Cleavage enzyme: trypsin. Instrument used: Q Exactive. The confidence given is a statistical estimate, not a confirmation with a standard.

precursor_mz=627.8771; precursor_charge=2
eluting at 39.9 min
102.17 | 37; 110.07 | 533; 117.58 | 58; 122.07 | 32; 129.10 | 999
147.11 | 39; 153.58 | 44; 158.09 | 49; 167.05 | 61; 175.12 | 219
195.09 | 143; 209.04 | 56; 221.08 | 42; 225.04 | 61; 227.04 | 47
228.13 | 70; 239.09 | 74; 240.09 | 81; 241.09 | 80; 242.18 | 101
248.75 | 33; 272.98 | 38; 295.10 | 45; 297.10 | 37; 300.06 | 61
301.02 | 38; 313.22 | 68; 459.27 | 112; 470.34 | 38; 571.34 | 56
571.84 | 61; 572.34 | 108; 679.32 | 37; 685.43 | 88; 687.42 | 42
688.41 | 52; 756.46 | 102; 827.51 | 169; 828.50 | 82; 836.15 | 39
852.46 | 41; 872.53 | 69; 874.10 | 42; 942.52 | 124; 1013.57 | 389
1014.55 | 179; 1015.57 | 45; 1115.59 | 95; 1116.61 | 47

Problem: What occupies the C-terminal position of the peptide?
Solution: Arginine, R.

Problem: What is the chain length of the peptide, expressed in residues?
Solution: A total of 12 residues.

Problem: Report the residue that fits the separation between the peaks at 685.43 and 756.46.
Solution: Between the peaks lies a gap of 71.03, matching alanine (A), for which the residue mass is 71.04.

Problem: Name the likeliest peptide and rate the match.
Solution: LKADAALIGQVR
Chance of being right: 99%

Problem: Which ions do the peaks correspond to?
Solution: y1-NH3 = 158.09, y1 = 175.12, b2 = 242.18, b3 = 313.22, y4 = 459.27, y11^2 = 571.34, y11^2 iso1 = 571.84, y5 = 572.34, y6 = 685.43, y7 = 756.46, y8 = 827.51, y9 = 942.52, y10 = 1013.57

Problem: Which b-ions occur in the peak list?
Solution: b2 and b3.

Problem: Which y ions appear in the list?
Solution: y1, y4, y5, y6, y7, y8, y9, y10 and y11.

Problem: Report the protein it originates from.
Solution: Lipoprotein (NITMOv2_0841, A0A0K2G8H7), residues 149 to 160.

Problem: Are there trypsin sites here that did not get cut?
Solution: Yes, 1: after K2.